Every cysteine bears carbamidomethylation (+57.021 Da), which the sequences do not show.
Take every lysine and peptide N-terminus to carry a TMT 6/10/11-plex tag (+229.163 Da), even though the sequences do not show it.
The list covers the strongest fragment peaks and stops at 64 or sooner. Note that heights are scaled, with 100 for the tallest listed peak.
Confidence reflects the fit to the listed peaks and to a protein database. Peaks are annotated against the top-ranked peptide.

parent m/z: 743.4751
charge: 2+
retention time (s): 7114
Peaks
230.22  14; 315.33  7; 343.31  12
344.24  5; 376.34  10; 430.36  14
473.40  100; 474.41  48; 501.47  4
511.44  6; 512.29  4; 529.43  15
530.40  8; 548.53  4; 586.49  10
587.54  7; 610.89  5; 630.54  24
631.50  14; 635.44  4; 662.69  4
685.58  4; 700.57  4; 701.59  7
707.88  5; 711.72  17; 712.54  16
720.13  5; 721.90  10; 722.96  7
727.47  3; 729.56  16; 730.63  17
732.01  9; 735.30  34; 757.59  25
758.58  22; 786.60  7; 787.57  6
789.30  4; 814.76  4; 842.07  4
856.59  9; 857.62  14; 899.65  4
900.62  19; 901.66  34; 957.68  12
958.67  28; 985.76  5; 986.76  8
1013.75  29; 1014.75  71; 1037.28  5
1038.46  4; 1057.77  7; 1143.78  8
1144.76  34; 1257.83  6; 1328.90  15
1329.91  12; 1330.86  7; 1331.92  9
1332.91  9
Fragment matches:
| m/z | ion |
|---|---|
| 315.33 | a1 |
| 343.31 | b1 |
| 376.34 | y1 |
| 430.36 | b2 |
| 473.40 | y2 |
| 501.47 | a3 |
| 511.44 | b3-H2O |
| 529.43 | b3 |
| 586.49 | y3 |
| 630.54 | b4 |
| 700.57 | y4 |
| 701.59 | a5 |
| 729.56 | b5 |
| 757.59 | y5 |
| 786.60 | b6 |
| 856.59 | y6 |
| 900.62 | b7 |
| 957.68 | y7 |
| 985.76 | a8 |
| 1013.75 | b8 |
| 1143.78 | y9 |
ID: ISVTVGNIPK
Estimated probability: 0.99
Modified residues: only the fixed ones
Calculated monoisotopic mass: 1484.9332 Da
Error: +1.6 ppm
Share of listed intensity explained: 38%
Bond coverage: 9 of 9
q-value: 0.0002
Protein: DNA-dependent metalloprotease SPRTN (SPRTN, Q9H040)
Position in protein: 352-361
Neutral mass: 1484.936 Da

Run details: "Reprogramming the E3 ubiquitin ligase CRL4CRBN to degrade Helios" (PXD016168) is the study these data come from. In terms of species, the sample is from Homo sapiens. Recorded for this sample: run type: fraction series; strain: Jurkat; material: cells; health: T-cell acute lymphoblastic leukemia cell line; time: 4 hours; tmt channels: vehicle (DMSO) x3, ALV1 1 µM, ALV2 1 µM; fraction: 17. The digesting enzyme was trypsin. The spectra come from Orbitrap Fusion Lumos, and fragmentation was by CID. Fragment tolerance: 0.5 m/z.